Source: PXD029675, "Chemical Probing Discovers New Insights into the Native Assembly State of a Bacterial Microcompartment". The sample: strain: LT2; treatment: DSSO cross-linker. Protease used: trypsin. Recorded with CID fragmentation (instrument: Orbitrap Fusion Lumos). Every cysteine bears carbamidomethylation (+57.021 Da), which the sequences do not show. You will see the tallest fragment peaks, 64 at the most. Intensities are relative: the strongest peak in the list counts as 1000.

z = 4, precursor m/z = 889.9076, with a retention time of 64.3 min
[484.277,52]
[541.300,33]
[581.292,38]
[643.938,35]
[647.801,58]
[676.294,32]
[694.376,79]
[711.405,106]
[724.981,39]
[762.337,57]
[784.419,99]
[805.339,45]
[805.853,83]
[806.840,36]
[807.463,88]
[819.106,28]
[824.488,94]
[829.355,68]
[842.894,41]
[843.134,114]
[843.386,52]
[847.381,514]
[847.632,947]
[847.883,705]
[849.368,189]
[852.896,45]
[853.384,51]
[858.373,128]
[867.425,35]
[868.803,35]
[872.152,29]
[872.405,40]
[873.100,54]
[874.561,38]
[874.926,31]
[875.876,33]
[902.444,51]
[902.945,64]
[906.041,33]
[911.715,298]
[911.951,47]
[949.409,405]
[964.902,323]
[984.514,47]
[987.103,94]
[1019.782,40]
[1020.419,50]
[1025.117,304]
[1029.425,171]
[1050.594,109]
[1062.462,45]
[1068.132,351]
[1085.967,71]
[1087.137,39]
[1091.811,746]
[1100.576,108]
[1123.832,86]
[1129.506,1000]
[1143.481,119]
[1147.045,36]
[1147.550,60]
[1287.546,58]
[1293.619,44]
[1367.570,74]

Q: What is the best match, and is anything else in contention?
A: AVLAENLICSSLDLECASSNDQTFTHSDM[+15.9949]RR
Match confidence: high, 98%
Lower-ranked matches: none found

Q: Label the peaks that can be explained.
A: 484.277 = b5, 581.292 = b6-NH3, 647.801 = y10++, 694.376 = b7-NH3, 711.405 = b7, 762.337 = y12++, 805.853 = y13++, 807.463 = b8-NH3, 819.106 = y28++++, 824.488 = b8, 829.355 = y21+++, 847.381 = y29++++, 847.632 = y29++++ 13C, 847.883 = y29++++ 13C2, 849.368 = y14++, 858.373 = y22+++, 872.152 = y30++++, 872.405 = y30++++ 13C, 875.876 = y15-H2O++, 911.715 = y23+++, 949.409 = y24+++, 964.902 = y16++, 984.514 = b9, 987.103 = y25+++, 1020.419 = y17-H2O++, 1025.117 = y26+++, 1029.425 = y17++, 1068.132 = y27+++, 1085.967 = y18++, 1091.811 = y28+++, 1129.506 = y29+++, 1143.481 = y19++